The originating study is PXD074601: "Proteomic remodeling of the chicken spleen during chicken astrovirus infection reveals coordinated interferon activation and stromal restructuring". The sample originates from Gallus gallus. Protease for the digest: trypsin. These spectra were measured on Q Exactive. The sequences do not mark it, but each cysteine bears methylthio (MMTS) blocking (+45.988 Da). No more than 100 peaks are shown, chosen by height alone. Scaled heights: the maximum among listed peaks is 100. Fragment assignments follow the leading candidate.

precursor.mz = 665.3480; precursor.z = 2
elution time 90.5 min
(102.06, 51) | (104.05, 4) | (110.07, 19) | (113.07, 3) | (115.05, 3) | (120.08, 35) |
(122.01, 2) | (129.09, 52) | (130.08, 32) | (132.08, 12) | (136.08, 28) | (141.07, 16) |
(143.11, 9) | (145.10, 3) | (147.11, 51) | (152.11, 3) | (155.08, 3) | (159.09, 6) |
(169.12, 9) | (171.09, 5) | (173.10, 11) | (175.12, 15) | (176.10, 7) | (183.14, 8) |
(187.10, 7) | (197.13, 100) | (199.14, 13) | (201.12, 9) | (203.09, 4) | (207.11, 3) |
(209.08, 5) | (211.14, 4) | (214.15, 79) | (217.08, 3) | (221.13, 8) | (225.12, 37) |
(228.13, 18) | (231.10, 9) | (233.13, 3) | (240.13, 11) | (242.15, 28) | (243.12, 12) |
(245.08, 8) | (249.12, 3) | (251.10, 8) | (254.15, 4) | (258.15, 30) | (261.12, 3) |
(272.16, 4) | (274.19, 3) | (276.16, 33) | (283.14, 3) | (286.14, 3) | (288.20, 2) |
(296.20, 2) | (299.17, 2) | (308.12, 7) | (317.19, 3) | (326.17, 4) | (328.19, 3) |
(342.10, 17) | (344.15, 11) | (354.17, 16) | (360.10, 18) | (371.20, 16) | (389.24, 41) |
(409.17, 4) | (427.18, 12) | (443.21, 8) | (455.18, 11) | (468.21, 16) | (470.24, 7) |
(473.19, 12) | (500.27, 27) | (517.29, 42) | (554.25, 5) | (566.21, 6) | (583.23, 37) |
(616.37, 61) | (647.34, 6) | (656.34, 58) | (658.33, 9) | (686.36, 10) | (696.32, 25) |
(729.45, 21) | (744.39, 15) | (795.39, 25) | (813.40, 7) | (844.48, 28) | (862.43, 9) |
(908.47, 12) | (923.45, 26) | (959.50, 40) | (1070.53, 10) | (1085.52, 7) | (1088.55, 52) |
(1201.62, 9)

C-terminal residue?
Lysine, symbol K.

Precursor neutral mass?
(m/z − 1.00728) × 2 = 1328.681 Da.

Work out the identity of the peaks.
147.11 -> y1 +K | 276.16 -> y2 +E | 389.24 -> y3 +L | 517.29 -> y4 +Q | 616.37 -> y5 +V | 729.45 -> y6 +I | 844.48 -> y7 +D | 959.50 -> y8 +D | 1088.55 -> y9 +E | 1201.62 -> y10 +L | 242.15 -> b2 +QL | 813.40 -> b7 | 130.08 -> y1-17 | 258.15 -> y2-18 | 500.27 -> y4-17 | 1070.53 -> y9-18 | 225.12 -> b2-17 | 354.17 -> b3-17 | 468.21 -> b4-18 | 583.23 -> b5-18 | 696.32 -> b6-18 | 795.39 -> b7-18 | 923.45 -> b8-18 | 214.15 -> a2 | 656.34 -> precursor-18(2+) | 217.08 -> int. ED-28 | 228.13 -> int. VQ | 245.08 -> int. ED | 328.19 -> int. DIV | 344.15 -> int. DDI | 360.10 -> int. EDD | 443.21 -> int. DDIV | 473.19 -> int. LEDD | 102.06 -> immonium E

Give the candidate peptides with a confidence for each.
QLEDDIVQLEK
How sure: confident, 99%

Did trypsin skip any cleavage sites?
There are none.

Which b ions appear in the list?
b2 and b7.

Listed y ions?
y1, y2, y3, y4, y5, y6, y7, y8, y9 and y10.